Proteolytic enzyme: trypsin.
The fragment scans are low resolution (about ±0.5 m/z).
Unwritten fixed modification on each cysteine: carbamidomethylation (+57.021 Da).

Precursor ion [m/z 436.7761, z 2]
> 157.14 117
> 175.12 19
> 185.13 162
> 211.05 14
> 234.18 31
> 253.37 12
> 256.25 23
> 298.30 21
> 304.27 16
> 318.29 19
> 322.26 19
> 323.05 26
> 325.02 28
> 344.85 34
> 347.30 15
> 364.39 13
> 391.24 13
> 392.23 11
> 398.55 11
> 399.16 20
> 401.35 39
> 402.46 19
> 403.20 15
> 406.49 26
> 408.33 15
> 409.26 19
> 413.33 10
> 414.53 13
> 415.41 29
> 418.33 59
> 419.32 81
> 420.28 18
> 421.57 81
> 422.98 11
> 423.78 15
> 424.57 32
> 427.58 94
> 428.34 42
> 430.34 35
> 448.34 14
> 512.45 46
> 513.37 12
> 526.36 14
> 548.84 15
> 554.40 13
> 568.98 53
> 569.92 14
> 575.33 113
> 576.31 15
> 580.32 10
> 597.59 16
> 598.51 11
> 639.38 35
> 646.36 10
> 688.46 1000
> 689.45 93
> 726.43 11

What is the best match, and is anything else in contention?
AIIDILSK (0.99)

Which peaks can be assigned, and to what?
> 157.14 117 [a2+]
> 175.12 19 [?]
> 185.13 162 [b2+]
> 211.05 14 [?]
> 234.18 31 [y2+]
> 253.37 12 [?]
> 256.25 23 [?]
> 298.30 21 [b3+]
> 304.27 16 [?]
> 318.29 19 [?]
> 322.26 19 [?]
> 323.05 26 [?]
> 325.02 28 [?]
> 344.85 34 [y6++]
> 347.30 15 [?]
> 364.39 13 [?]
> 391.24 13 [?]
> 392.23 11 [?]
> 398.55 11 [?]
> 399.16 20 [?]
> 401.35 39 [y7++]
> 402.46 19 [?]
> 403.20 15 [?]
> 406.49 26 [?]
> 408.33 15 [?]
> 409.26 19 [?]
> 413.33 10 [?]
> 414.53 13 [?]
> 415.41 29 [?]
> 418.33 59 [?]
> 419.32 81 [?]
> 420.28 18 [?]
> 421.57 81 [?]
> 422.98 11 [?]
> 423.78 15 [?]
> 424.57 32 [?]
> 427.58 94 [prec-H2O++]
> 428.34 42 [?]
> 430.34 35 [?]
> 448.34 14 [?]
> 512.45 46 [?]
> 513.37 12 [?]
> 526.36 14 [?]
> 548.84 15 [?]
> 554.40 13 [?]
> 568.98 53 [?]
> 569.92 14 [?]
> 575.33 113 [y5+]
> 576.31 15 [y5+ 13C]
> 580.32 10 [?]
> 597.59 16 [?]
> 598.51 11 [?]
> 639.38 35 [b6+]
> 646.36 10 [?]
> 688.46 1000 [y6+]
> 689.45 93 [y6+ 13C]
> 726.43 11 [?]

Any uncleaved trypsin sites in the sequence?
No, none.

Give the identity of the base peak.
m/z 688.46 = y6+; the last 6 residues (IDILSK), charge 1+.

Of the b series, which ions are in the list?
b2, b3 and b6.